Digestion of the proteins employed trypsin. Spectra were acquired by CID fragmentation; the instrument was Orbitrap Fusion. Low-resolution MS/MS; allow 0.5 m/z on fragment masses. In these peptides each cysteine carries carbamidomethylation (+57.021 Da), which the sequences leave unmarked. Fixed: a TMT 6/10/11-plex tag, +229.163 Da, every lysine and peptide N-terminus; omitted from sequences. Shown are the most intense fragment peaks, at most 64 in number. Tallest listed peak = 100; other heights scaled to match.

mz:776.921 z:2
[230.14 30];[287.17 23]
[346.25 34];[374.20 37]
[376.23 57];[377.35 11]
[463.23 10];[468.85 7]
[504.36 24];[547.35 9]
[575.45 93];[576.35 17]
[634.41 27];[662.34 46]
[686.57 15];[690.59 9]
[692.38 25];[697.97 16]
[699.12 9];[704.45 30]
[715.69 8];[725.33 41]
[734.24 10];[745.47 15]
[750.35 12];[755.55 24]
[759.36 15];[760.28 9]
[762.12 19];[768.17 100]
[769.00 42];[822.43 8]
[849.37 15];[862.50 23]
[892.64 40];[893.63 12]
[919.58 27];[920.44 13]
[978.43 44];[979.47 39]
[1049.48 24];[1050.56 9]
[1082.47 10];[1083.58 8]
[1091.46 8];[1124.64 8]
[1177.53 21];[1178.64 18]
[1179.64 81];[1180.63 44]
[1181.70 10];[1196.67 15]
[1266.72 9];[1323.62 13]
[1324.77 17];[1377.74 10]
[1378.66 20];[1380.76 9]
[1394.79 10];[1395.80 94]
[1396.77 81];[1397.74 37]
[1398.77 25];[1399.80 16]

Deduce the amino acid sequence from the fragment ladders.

The precursor at m/z 776.921 with charge 2+ has a neutral mass of 1551.827 Da.

y ions in order from the C-terminus, measured from water plus a proton (19.018):
y1 376.23: +357.21 = K(+229.16)
y2 504.36: +128.13 = Q
y3 575.45: +71.09 = A
y4 704.45: +129.00 = E
y6 862.50: +158.05 = a gap that fits A + S, or G + T (order open)
y7 919.58: +57.08 = G
y8 1082.47: +162.89 = Y
y9 1179.64: +97.17 = P
y10 1266.72: +87.08 = S
Subtracting the last y ion from MH+: 286.11 = G with the terminal +229.16

From the N-terminus, the b series, with one proton (1.007) as its origin:
b1 287.17: +286.16 = G with the terminal +229.16
b2 374.20: +87.03 = S
b4 634.41: +260.21 = a gap that fits E + M, or F + L/I, or L/I + M(+15.99), or P + Y (order open)
b? 849.37: +214.96 = a gap that fits N + T, or Q + S (order open)
b? 978.43: +129.06 = E
b? 1049.48: +71.05 = A
b? 1177.53: +128.05 = Q
What remains between the final b ion and the whole peptide (MH+, less water)? 357.29 = K(+229.16)

That gives GSPYG<gap 158.05>EAQK; these steps do not settle the rest.

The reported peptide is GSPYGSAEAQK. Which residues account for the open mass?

158.05 = SA (calculated 158.069)
Calculated mass 1551.830 Da; observed 1551.827 Da.

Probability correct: 99%
Peak identities:
| m/z | ion |
|---|---|
| 287.17 | b1 |
| 346.25 | a2 |
| 374.20 | b2 |
| 376.23 | y1 |
| 377.35 | y1 M+1 |
| 504.36 | y2 |
| 575.45 | y3 |
| 576.35 | y3 M+1 |
| 634.41 | b4 |
| 704.45 | y4 |
| 768.17 | prec-H2O^2 |
| 849.37 | b7 |
| 862.50 | y6 |
| 919.58 | y7 |
| 920.44 | y7 M+1 |
| 978.43 | b8 |
| 1049.48 | b9 |
| 1050.56 | b9 M+1 |
| 1082.47 | y8 |
| 1083.58 | y8 M+1 |
| 1177.53 | b10 |
| 1178.64 | b10 M+1 |
| 1179.64 | y9 |
| 1180.63 | y9 M+1 |
| 1266.72 | y10 |